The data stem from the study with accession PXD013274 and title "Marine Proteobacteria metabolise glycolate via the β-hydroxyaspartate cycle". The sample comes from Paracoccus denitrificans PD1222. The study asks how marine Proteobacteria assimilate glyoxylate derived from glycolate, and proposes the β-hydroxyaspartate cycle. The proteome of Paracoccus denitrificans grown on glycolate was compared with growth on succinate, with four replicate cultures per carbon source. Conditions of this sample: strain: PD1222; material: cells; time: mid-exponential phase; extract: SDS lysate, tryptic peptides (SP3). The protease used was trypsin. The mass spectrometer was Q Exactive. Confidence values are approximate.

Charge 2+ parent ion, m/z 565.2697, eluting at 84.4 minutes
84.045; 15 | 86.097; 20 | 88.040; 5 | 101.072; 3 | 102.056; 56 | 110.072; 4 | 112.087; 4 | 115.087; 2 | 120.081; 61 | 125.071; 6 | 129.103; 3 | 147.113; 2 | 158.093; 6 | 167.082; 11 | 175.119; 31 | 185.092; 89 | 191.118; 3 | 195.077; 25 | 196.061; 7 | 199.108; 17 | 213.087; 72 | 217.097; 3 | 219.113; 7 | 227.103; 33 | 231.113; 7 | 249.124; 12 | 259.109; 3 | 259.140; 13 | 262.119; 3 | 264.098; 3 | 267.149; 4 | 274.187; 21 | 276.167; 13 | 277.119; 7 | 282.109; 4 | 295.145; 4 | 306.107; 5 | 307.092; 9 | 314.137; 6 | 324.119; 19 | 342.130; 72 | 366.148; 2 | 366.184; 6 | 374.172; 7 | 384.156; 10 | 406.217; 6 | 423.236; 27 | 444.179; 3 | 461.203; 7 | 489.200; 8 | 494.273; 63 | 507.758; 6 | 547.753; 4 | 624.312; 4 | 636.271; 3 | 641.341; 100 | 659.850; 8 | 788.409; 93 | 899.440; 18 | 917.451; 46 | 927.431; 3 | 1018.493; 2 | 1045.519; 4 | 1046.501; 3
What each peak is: {"y1 +R": 175.119, "y2 +T": 276.167, "y3 +F": 423.236, "y4 +A": 494.273, "y5 +F": 641.341, "y6 +F": 788.409, "y7 +E": 917.451, "y8++ +P": 507.758, "b2 +DP": 213.087, "b3 +E": 342.130, "b4 +F": 489.200, "b5 +F": 636.271, "y1-NH3": 158.093, "y2-NH3": 259.140, "y5-NH3": 624.312, "y7-H2O": 899.440, "b2-H2O": 195.077, "b3-H2O": 324.119, "a1": 88.040, "a2": 185.092, "a3": 314.137, "a4": 461.203, "int(FA-CO)": 191.118, "int(PE-CO)": 199.108, "int(FA)": 219.113, "int(PE)": 227.103, "int(FT-H2O)": 231.113, "int(FT)": 249.124, "int(EF-H2O)": 259.109, "int(FF-CO)": 267.149, "int(EF)": 277.119, "int(FF)": 295.145, "int(FFA)": 366.184, "int(PEF)": 374.172, "immonium E-H2O": 84.045, "immonium E": 102.056, "immonium R-NH3": 112.087, "immonium F": 120.081}
Likeliest peptide: DPEFFAFTR
Match confidence: secure, 99%
Monoisotopic mass: 1128.5240 Da; Precursor error: +0.7 ppm; Backbone bonds with an ion: 8 of 8; Precursor neutral mass: 1128.525 Da